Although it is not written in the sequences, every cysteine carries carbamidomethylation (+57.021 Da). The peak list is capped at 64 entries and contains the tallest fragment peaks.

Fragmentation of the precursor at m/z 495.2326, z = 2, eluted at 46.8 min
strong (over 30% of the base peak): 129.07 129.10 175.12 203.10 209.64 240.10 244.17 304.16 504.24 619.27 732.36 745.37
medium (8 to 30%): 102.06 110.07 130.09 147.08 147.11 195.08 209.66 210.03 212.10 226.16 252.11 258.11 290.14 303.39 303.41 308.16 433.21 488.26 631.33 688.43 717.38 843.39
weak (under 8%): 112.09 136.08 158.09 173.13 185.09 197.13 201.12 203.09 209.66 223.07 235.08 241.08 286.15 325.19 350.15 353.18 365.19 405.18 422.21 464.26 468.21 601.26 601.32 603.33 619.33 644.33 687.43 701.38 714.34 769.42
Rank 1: EQLDAEER
Reliability: very high
Formula: C39H64N12O18
Calculated mass: 988.4462 Da
Precursor mass error: +4.5 ppm
Intensity explained: 42%
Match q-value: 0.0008
Observed mass: 988.451 Da
Order not fixed by the main ion series: E1-Q2
Peak labels: 175.12 -> y1, 304.16 -> y2, 433.21 -> y3, 504.24 -> y4, 619.27 -> y5, 732.36 -> y6, 258.11 -> b2, 158.09 -> y1-NH3, 286.15 -> y2-H2O, 601.26 -> y5-H2O, 714.34 -> y6-H2O, 843.39 -> y7-NH3, 240.10 -> b2-H2O, 241.08 -> b2-NH3, 353.18 -> b3-H2O, 468.21 -> b4-H2O, 102.06 -> a1, 112.09 -> immonium R-NH3

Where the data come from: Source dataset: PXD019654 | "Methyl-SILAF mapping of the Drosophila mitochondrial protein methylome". Species of origin: Drosophila melanogaster. Digested with trypsin. Fragmentation by HCD.